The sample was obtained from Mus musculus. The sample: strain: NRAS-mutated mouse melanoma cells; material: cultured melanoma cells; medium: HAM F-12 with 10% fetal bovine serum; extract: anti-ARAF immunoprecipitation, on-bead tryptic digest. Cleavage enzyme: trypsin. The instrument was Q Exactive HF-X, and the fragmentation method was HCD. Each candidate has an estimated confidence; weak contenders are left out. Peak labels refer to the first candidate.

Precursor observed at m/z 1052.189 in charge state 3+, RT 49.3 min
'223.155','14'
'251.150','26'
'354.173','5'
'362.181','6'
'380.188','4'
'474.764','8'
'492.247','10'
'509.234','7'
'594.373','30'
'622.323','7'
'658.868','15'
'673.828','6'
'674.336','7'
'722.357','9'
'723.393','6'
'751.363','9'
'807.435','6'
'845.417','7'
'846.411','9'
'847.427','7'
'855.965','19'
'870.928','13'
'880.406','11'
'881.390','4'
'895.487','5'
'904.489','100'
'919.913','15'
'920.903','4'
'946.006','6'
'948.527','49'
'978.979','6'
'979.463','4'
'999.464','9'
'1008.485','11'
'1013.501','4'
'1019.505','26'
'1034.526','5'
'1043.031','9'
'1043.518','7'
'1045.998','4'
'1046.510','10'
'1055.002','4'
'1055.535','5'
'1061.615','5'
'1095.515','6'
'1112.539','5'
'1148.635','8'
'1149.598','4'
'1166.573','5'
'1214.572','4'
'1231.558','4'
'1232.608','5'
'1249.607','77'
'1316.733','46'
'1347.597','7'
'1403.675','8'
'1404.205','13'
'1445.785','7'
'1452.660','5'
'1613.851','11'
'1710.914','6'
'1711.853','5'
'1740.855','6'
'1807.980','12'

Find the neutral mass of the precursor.
3153.545 Da, found by subtracting 1.00728 from the m/z and multiplying the difference by 3.

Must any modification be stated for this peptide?
Yes - phosphorylation on T11.

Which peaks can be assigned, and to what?
594.373 is y5+ | 948.527 is y8+ +PQE | 474.764 is y8++ | 1061.615 is y9+ +L | 1148.635 is y10+ +S | 1316.733 is y12+ +PA | 658.868 is y12++ | 1445.785 is y13+ +E | 723.393 is y13++ | 1613.851 is y15+ +PA | 807.435 is y15++ | 1710.914 is y16+ +P | 855.965 is y16++ | 1807.980 is y17+ +P | 904.489 is y17++ | 251.150 is b2+ +HL | 380.188 is b3+ +E | 509.234 is b4+ +E | 622.323 is b5+ +L | 751.363 is b6+ +E | 880.406 is b7+ +E | 1008.485 is b8+ +K | 1095.515 is b9+ +S | 1166.573 is b10+ +A | 1347.597 is b11+ +T[+79.9663] | 919.913 is b16++ | 895.487 is y17-H2O++ | 946.006 is y18-H3PO4++ | 362.181 is b3-H2O+ | 1249.607 is b11-H3PO4+ | 673.828 is b12-H3PO4++ | 722.357 is b13-H3PO4++ | 1740.855 is b16-H3PO4+ | 870.928 is b16-H3PO4++ | 223.155 is a2+ | 1046.510 is p-NH3+++ | 492.247 is int PPPAE | 674.336 is b12-H3PO4++ iso1

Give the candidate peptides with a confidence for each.
HLEELEEKSAT[+79.9663]PPPAEPASLPQEPPKPR
Confidence in the match: very likely
Alternatives: none